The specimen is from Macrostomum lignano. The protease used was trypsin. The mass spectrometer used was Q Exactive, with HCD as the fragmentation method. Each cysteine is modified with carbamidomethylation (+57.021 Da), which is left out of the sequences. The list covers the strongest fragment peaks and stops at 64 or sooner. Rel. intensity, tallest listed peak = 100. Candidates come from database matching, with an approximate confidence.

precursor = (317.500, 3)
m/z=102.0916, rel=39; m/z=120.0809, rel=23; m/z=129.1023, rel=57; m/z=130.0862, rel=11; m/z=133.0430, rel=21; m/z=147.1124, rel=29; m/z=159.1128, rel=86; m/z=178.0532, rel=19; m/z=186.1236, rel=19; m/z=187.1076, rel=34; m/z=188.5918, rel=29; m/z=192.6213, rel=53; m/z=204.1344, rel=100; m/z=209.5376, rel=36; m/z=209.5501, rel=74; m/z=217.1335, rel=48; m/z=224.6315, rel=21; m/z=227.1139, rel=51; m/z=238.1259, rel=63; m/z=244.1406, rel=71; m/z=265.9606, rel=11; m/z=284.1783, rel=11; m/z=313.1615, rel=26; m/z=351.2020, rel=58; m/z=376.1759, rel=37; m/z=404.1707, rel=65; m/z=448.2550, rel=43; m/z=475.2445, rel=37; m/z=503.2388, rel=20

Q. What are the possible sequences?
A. SRCVPFGK 99%

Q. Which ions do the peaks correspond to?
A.
* 120.0809 = imm. F
* 129.1023 = y1-H2O
* 130.0862 = y1-NH3
* 133.0430 = imm. C(cam)
* 147.1124 = y1
* 186.1236 = y2-H2O
* 187.1076 = y2-NH3
* 204.1344 = y2
* 224.6315 = y4^2+
* 227.1139 = b2-NH3
* 244.1406 = b2
* 351.2020 = y3
* 376.1759 = a3
* 404.1707 = b3
* 448.2550 = y4
* 475.2445 = a4
* 503.2388 = b4

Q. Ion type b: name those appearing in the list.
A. b2, b3 and b4.

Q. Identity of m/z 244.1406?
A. m/z 244.1406 = b2; the first 2 residues (SR), charge 1+.

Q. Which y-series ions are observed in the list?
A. y1, y2, y3 and y4.